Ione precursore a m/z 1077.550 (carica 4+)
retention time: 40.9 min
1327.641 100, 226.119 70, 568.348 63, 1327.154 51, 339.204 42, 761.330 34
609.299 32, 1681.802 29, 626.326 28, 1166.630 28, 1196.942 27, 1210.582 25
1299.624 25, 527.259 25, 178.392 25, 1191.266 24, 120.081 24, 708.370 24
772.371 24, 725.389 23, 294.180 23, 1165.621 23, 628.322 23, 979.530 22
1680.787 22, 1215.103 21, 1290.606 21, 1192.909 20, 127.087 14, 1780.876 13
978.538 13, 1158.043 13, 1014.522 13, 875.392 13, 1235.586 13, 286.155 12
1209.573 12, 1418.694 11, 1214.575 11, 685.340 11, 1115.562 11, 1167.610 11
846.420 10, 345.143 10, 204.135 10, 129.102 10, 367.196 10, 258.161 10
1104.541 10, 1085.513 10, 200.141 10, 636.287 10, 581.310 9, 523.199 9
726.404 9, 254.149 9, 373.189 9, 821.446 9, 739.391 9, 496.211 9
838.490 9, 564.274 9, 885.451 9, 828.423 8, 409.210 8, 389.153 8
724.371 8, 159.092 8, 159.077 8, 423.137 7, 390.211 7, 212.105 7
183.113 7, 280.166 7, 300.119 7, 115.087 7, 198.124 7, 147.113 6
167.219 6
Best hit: VGNQNLVLGTLSTENIPQLFC(cam)DLVFDK(cm)EFELSHTWGK, 35%
Measured neutral mass: 4306.171 Da
Peak identities: 1327.641 y21^2, 339.204 int(IPQ), 761.330 int(PQLFC(cam)D), 609.299 b6-17, 1681.802 y13, 626.326 b6, 120.081 F immonium, 708.370 b7-17, 725.389 b7, 628.322 y5, 979.530 b10-17, 1780.876 y14, 978.538 b10-18, 345.143 int(TEN), 204.135 y2, 129.102 a2, 1104.541 y9, 373.189 y3-17, 821.446 b8-17, 496.211 b5-17, 838.490 b8, 828.423 y7, 159.092 W immonium, 423.137 int(FC(cam)D), 390.211 y3, 147.113 y1

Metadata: Sample source (organism): Arabidopsis thaliana. Recorded for this sample: strain: Col-0; extract: anti-FLAG immunoprecipitation of pupylated proteins. Digested with trypsin. Measured on Orbitrap Fusion Lumos (HCD).